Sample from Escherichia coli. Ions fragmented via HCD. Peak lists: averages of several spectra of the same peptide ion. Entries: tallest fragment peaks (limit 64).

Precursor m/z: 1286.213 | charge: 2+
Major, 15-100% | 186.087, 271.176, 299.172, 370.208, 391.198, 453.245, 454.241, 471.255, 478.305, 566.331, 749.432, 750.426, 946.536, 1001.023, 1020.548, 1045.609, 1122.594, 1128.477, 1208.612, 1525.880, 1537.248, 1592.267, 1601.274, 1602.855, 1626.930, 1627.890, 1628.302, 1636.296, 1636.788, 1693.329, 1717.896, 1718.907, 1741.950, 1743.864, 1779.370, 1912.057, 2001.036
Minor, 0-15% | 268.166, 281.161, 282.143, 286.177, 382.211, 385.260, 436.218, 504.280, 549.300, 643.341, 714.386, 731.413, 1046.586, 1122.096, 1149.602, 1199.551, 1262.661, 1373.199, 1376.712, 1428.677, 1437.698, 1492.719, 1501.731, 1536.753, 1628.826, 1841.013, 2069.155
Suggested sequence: YINIGVAVDTPNGLVVPVFKDVNK
Match confidence: 90%
Other contenders: none close
PTMs: none
Calculated monoisotopic mass: 2570.4108 Da
Share of listed intensity explained: 22%
Organism: Escherichia coli
Fragment assignments:
y8 946.54
b3 391.20
y14 1525.88
y6 750.43
y16 1741.95
y9 1045.61
y18 1912.06
y15 1626.93
internal PNGL 382.21
y17 1841.01
b7 731.41
b4 504.28
b7-NH3 714.39
b6-NH3 643.34